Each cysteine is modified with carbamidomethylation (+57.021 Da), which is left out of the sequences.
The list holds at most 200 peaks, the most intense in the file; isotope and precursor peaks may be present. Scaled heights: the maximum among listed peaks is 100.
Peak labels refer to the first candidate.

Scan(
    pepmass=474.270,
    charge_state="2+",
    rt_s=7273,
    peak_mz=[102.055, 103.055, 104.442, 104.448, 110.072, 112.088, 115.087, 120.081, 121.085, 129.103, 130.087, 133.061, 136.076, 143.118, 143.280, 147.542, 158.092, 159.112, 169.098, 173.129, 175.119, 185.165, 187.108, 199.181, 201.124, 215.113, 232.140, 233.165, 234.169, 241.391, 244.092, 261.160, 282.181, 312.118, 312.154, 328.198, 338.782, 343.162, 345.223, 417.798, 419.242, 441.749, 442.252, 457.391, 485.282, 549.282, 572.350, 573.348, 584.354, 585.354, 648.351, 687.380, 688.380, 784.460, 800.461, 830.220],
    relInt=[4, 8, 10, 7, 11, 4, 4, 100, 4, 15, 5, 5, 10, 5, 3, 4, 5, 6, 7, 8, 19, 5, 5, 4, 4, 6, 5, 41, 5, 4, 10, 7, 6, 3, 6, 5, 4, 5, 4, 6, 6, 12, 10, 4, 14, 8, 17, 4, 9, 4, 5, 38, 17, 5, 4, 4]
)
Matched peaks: y1 175.119, y2 232.140, y3 345.223, y5 572.350, y6 687.380, y7 800.461, b2 261.160, y1-NH3 158.092, y2-NH3 215.113, y3-NH3 328.198, a2 233.165, int. DQ 244.092, int. DQV 343.162, imm. R-NH3 112.088, imm. F 120.081, imm. F isotope 121.085, a2 isotope 234.169, y5 isotope 573.348, y6 isotope 688.380
Proposed sequence: FIDQVIGR, very strong, 99%
Mods: none
Calculated monoisotopic mass: 946.5236 Da
Matched intensity: 56%
Cleavages seen: 6 of 7
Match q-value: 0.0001
From protein: Phosphate acetyl/butyryl transferase (L490_0684, A0ABR4RK67)
Protein's organism: Bordetella bronchiseptica

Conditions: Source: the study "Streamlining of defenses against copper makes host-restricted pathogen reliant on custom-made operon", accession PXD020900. Sample species: Bordetella bronchiseptica. Enzyme used for proteolysis: trypsin. What were the spectra measured on? Q Exactive.